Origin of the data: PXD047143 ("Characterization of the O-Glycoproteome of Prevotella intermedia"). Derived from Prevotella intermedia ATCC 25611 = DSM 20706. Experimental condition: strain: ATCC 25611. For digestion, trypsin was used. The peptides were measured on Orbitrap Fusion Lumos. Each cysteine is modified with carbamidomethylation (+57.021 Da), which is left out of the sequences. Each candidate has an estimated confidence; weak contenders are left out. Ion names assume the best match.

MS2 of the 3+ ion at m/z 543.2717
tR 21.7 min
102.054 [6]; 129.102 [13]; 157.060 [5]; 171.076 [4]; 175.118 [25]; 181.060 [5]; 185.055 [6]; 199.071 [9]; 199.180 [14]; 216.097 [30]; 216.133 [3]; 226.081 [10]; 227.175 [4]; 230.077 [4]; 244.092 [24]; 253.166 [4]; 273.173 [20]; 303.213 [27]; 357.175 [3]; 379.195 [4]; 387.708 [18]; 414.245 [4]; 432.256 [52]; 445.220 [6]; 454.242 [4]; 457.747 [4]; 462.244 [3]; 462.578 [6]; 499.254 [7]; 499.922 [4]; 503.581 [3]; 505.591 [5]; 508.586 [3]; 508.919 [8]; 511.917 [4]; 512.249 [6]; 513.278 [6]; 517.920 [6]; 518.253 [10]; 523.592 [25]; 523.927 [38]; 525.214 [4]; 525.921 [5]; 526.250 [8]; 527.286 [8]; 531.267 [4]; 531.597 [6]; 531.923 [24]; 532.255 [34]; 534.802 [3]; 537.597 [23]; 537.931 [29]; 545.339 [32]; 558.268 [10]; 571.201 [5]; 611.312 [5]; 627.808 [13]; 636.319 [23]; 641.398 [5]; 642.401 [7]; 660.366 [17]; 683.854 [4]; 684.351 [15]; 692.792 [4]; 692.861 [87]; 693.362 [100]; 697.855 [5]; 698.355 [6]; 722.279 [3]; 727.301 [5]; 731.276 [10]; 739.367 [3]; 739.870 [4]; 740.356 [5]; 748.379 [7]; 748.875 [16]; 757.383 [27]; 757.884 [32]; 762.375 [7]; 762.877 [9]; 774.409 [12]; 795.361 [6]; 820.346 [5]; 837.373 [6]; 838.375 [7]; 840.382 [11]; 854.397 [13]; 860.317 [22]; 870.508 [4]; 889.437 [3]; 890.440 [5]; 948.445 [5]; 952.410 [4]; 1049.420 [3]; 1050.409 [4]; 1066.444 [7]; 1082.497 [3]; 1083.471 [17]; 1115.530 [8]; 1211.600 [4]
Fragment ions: [(175.118, "y1"), (303.213, "y2"), (432.256, "y3"), (545.339, "y4"), (273.173, "y4 2+"), (660.366, "y5"), (774.409, "y6"), (387.708, "y6 2+"), (889.437, "y7"), (445.220, "y7 2+"), (1115.530, "y9"), (558.268, "y9 2+"), (636.319, "y10 2+"), (692.861, "y11 2+"), (462.244, "y11 3+"), (757.383, "y12 2+"), (244.092, "b2"), (357.175, "b3"), (513.278, "b4"), (739.367, "b6"), (854.397, "b7"), (1083.471, "b9"), (414.245, "y3-H2O"), (379.195, "y6-NH3 2+"), (627.808, "y10-NH3 2+"), (683.854, "y11-H2O 2+"), (684.351, "y11-NH3 2+"), (748.379, "y12-H2O 2+"), (748.875, "y12-NH3 2+"), (226.081, "b2-H2O"), (837.373, "b7-NH3"), (1066.444, "b9-NH3"), (216.097, "a2"), (537.597, "parent-NH3 3+"), (230.077, "int. DN"), (571.201, "int. PEDND"), (102.054, "immonium E"), (537.931, "parent-NH3 3+ 13C"), (693.362, "y11 2+ 13C"), (757.884, "y12 2+ 13C")]
Suggested sequence: NEIRPEDNDIEKR (very high)
Formula: C66H110N22O26; Calculated monoisotopic mass: 1626.7962 Da; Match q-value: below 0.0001; Precursor neutral mass: 1626.793 Da